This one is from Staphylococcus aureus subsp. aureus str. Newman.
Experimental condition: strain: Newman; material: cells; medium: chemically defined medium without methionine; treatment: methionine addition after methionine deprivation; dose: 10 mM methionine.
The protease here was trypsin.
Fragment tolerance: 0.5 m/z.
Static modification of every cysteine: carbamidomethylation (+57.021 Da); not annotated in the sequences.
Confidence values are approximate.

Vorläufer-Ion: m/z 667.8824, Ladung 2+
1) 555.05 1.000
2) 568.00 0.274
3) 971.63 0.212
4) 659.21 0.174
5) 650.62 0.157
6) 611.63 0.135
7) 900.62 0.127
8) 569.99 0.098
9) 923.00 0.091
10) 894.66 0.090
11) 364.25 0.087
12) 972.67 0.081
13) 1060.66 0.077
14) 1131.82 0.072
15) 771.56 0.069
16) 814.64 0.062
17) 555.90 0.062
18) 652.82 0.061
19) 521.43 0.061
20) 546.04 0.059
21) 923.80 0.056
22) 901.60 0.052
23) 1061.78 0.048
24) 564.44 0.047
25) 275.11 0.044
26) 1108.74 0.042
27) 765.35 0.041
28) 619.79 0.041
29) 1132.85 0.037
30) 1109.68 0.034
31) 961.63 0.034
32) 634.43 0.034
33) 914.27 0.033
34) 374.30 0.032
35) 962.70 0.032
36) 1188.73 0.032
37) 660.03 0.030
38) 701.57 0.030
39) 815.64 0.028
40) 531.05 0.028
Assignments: 374.30 y4, 521.43 y5 +F, 634.43 y6 +I, 771.56 y7 +H, 900.62 y8 +E, 971.63 y9 +A, 1108.74 y10 +H, 555.05 y10++, 611.63 y11++ +L, 364.25 b3 +ILH, 564.44 b5 +AE, 701.57 b6 +H, 814.64 b7 +I, 961.63 b8 +F, 1060.66 b9 +V, 1131.82 b10 +A, 1188.73 b11 +G, 659.21 precursor-H2O++, 815.64 b7 isotope, 901.60 y8 isotope, 972.67 y9 isotope, 1061.78 b9 isotope, 1109.68 y10 isotope, 1132.85 b10 isotope
Best hit: ILHAEHIFVAGK (99%)
Modified residues: none
Chemical formula: C63H99N17O15
Precursor mass error: -0.3 ppm
Explained intensity: 69%
Bond coverage: 11 of 11
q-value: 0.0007
Precursor neutral mass: 1333.750 Da